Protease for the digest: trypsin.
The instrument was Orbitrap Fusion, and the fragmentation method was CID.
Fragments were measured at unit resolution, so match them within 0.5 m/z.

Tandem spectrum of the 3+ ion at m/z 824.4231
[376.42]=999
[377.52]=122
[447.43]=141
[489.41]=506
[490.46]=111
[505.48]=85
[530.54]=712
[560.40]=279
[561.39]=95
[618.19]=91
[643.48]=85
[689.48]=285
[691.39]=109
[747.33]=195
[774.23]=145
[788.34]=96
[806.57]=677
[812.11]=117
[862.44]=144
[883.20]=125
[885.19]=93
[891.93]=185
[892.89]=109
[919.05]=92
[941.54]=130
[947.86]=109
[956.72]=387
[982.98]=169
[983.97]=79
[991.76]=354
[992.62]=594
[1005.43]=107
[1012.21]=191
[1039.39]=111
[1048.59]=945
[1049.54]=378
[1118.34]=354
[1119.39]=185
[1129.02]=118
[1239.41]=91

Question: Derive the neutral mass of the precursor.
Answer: The calculation (m/z − 1.00728) × 3 returns 2470.247 Da.

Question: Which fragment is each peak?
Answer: 376.42 y1 +K(tmt) | 489.41 y2 +I | 560.40 y3 +A | 689.48 y4 +E | 774.23 y11++ | 941.54 y14++ +TSF | 1129.02 y17++ +PDY | 691.39 b6 | 1039.39 b9 +SFN | 891.93 b15++ | 956.72 b16++ +E | 991.76 b17++ +A | 1048.59 b18++ +I | 982.98 b17-H2O++ | 377.52 y1 isotope | 490.46 y2 isotope | 561.39 y3 isotope

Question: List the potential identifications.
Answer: TIPDYTSFNTVDEWLEAIK(tmt) - confident, 99%